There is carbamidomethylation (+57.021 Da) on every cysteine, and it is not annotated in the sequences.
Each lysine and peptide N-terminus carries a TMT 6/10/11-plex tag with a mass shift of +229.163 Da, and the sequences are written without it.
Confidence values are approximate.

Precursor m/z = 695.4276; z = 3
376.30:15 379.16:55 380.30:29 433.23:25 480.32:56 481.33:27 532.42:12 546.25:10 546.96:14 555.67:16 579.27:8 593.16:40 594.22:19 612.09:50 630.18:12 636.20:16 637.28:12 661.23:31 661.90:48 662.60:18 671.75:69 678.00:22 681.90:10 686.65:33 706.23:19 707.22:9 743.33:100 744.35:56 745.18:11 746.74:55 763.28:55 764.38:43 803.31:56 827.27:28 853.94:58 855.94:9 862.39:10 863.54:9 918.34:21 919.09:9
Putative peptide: SLSLLPPTALVGLITFGR
Estimated probability: 0.90
Next best: none
Modified residues: only the fixed ones
Calculated mass: 2083.2608 Da
Error: +0.1 ppm
Explained intensity: 66%
Bond coverage: 9 of 17
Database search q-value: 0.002
Taxon: Homo sapiens
Neutral mass: 2083.261 Da
Peptide ends: one end was not made by the enzyme
Peak identities: 379.16 (y3+) | 480.32 (y4+) | 546.25 (b9-H2O++) | 555.67 (b9++) | 593.16 (y5+) | 594.22 (y5+ M+1) | 612.09 (b10++) | 630.18 (b4+) | 661.90 (b11++) | 671.75 (y13++) | 706.23 (y6+) | 707.22 (y6+ M+1) | 743.33 (b5+) | 744.35 (b5+ M+1) | 746.74 (b13++) | 763.28 (y7+) | 803.31 (b14++) | 853.94 (b15++) | 862.39 (y8+)

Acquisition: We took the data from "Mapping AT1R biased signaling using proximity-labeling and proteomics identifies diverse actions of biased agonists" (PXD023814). Sample organism: Homo sapiens. Experimental condition: material: cells (streptavidin-enriched proximity-labeled proteins); genotype: doxycycline-inducible AT1R-APEX overexpression; extract: biotin-streptavidin enrichment; method: TMT multiplexed labeling, Orbitrap. The digest was prepared with trypsin. Tandem mass spectra were obtained by CID. Low-resolution MS/MS; allow 0.5 m/z on fragment masses.